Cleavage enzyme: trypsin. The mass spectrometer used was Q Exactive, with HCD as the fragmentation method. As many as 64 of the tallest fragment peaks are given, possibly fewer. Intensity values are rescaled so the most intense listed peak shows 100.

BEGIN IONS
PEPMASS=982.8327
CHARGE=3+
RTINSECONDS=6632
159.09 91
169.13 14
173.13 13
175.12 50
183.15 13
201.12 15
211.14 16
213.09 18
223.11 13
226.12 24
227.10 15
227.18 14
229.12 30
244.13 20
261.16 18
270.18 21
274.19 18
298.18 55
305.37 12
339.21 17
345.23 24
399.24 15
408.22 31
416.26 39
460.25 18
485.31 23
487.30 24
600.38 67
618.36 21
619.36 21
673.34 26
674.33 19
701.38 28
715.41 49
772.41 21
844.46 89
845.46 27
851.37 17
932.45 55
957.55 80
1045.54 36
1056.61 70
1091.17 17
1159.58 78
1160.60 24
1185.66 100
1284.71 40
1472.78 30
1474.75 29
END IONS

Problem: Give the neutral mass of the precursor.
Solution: The expression (m/z − 1.00728) × 3 evaluates to 2945.476 Da.

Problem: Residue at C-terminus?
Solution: Arginine, i.e. R.

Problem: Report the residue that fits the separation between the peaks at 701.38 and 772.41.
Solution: gap=71.03; residue=alanine (A); residue mass=71.04

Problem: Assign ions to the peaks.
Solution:
1185.66 y11
159.09 immonium W
844.46 y8
957.55 y9
1159.58 b11
1056.61 y10
600.38 y6
932.45 b9
175.12 y1
715.41 y7
1284.71 y12
416.26 y4
1045.54 b10
229.12 int(VE)
1472.78 y14
701.38 b7
673.34 b12^2
345.23 y3
226.12 int(GVS-H2O)
487.30 y5
485.31 b5
772.41 b8
244.13 int(GVS)
274.19 y2
201.12 int(SI)
399.24 y4-NH3
173.13 int(SI-CO)

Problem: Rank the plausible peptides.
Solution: KGVSITDAC[Carbamidomethyl]INWESTVEVLEDLAAAVR, probability 99%

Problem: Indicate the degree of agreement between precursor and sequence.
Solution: Calculated m/z: 982.8341; error: -1.4 ppm.